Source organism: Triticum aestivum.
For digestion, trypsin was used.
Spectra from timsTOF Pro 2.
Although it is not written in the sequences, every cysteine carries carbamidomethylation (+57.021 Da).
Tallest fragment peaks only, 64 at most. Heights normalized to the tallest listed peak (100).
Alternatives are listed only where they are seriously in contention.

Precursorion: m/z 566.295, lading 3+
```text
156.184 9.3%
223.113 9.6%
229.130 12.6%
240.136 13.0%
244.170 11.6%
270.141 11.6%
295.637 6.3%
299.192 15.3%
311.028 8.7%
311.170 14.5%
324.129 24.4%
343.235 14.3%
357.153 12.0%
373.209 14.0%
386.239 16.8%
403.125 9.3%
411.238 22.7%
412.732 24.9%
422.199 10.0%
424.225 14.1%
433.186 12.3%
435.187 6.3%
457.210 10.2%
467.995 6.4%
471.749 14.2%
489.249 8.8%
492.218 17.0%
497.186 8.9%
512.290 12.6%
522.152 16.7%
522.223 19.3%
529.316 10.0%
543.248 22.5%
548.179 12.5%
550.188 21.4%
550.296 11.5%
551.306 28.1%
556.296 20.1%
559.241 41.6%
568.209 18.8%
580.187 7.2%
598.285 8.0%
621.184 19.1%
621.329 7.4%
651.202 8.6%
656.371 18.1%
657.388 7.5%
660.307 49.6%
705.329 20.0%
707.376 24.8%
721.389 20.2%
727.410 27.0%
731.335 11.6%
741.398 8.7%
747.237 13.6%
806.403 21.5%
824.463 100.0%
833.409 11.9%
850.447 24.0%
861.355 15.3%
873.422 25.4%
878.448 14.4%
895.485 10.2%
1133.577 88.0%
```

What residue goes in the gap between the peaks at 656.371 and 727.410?
Peak-to-peak difference 71.039; matches alanine (A), residue mass 71.037.

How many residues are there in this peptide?
Residue count: 19.

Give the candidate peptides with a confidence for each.
DHAPAPAAAAPAQAAAAPK
Conf.: almost certain, 99%

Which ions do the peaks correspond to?
y_2 at 244.170, int APAA at 311.170, b_3 at 324.129, y_4 at 386.239, y_9^2+ at 412.732, b_5 at 492.218, y_7 at 656.371, b_7 at 660.307, y_8 at 727.410, b_8 at 731.335, y_9 at 824.463, b_10 at 873.422, y_10 at 895.485

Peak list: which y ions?
y2, y4, y7, y8, y9 and y10.

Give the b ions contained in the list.
b3, b5, b7, b8 and b10.

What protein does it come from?
Ribosomal protein L19 (LOC123187503, A0A1D5TPB6), residues 187 to 205.

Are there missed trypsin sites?
Missed cleavages: none.